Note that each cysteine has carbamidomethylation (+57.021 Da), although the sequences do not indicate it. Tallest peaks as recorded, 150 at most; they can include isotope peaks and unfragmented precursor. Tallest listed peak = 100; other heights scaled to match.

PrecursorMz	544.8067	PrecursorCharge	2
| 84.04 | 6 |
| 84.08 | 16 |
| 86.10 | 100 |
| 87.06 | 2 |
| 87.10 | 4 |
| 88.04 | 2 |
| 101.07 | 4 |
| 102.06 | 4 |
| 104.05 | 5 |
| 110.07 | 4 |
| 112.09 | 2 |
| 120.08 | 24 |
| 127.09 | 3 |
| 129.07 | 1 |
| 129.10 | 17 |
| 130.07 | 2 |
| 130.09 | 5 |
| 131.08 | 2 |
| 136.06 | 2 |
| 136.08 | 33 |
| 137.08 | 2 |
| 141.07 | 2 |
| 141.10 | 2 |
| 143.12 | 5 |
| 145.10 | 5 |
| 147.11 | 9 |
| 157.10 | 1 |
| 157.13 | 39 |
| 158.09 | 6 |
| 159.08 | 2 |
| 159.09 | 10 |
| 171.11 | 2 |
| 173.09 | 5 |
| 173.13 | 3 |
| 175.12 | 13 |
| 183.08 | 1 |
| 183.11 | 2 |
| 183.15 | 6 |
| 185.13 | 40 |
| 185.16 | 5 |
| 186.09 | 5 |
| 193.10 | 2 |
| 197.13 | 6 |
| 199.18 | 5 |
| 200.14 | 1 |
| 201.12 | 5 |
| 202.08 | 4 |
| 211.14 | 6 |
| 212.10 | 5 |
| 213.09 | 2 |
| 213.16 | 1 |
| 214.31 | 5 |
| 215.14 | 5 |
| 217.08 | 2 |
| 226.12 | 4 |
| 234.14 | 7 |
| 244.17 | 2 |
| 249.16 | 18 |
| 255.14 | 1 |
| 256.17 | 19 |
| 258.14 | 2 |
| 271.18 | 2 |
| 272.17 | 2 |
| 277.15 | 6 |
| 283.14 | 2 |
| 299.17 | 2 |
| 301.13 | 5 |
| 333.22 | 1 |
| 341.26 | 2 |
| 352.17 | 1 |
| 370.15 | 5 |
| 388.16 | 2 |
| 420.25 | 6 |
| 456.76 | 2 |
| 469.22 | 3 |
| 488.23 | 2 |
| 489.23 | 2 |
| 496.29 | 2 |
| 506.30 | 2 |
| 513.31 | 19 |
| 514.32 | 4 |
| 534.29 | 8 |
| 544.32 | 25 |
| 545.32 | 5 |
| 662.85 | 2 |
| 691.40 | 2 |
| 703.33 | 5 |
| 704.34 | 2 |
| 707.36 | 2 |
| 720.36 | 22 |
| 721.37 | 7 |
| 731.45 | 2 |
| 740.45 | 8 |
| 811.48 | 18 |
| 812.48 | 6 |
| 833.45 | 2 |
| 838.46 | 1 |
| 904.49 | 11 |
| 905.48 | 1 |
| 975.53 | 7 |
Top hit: LAAIWNSVSK
Confidence in the match: firm, 99%
Also possible: n/a
Modifications: none
Formula: C50H81N13O14
Calculated monoisotopic mass: 1087.6026 Da
Error: -3.4 ppm
Intensity explained: 50%
Bond coverage: 9 of 9
Peak assignments: 84.08 [immonium K-NH3], 86.10 [immonium L/I], 87.06 [immonium N], 87.10 [immonium L/I isotope], 129.10 [y1-H2O], 130.09 [y1-NH3], 147.11 [y1], 157.13 [a2], 159.09 [immonium W], 185.13 [b2], 202.08 [int(NS)], 234.14 [y2], 256.17 [b3], 301.13 [int(WN)], 333.22 [y3], 352.17 [y6-NH3++], 370.15 [int(WNS-H2O)], 388.16 [int(WNS)], 420.25 [y4], 534.29 [y5], 703.33 [y6-NH3], 704.34 [y6-NH3 isotope], 720.36 [y6], 721.37 [y6 isotope], 833.45 [y7], 904.49 [y8], 905.48 [y8 isotope], 975.53 [y9]

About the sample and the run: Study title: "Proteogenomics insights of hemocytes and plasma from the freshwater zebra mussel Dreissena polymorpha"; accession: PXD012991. Species of origin: Dreissena polymorpha. The peptides come from proteins digested with trypsin. Measurements were performed with Q Exactive as the instrument.